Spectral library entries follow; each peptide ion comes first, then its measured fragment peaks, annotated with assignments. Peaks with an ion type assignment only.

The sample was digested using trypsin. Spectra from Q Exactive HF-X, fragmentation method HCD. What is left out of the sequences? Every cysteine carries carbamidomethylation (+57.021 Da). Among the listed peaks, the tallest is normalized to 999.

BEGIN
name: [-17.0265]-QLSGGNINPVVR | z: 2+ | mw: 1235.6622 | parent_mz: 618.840
        mz       Int. Annotation
--------------------------------
    86.097        999    Imm-L/I
   101.071        113      Imm-Q
   175.119        595         y1
   197.129        165         a2
   229.094        123    int GGN
   274.186        185         y2
   294.144        156     b3-H2O
   296.197        119    int PVV
   312.156        126         b3
   316.124        238   int SGGN
   351.166        159     b4-H2O
   369.178        126         b4
   470.308        914         y4
   540.242        143         b6
   584.351        785         y5
   653.326        138         b7
   697.435        295         y6
   811.472        147         y7
END
Posterior probability: 0.99